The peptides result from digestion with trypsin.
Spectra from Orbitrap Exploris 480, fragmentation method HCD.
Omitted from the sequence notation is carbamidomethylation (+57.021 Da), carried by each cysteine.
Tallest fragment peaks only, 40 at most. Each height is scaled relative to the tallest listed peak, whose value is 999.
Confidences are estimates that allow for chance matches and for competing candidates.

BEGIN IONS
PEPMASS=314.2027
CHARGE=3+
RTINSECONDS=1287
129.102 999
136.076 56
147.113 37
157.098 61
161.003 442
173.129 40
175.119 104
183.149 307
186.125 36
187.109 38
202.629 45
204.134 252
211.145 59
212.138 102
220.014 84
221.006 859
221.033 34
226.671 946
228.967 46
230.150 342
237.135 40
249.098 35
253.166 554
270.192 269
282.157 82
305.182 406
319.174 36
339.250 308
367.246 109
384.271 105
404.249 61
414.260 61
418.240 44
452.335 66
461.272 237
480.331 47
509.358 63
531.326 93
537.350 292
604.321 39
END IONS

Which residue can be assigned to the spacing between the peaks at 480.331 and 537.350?
The separation is 57.019, consistent with glycine (G) at residue mass 57.021.

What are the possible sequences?
LRPIGVTKG
Posterior probability: 0.99
Could also be: n/a

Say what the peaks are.
- b3-H2O²⁺, 175.119
- y2-H2O, 186.125
- y2-NH3, 187.109
- y4²⁺, 202.629
- y2, 204.134
- b2-NH3, 253.166
- b2, 270.192
- y3, 305.182
- a3, 339.250
- b3, 367.246
- y4, 404.249
- y8²⁺, 414.260
- a4, 452.335
- y5, 461.272
- b4, 480.331
- a5, 509.358
- b5, 537.350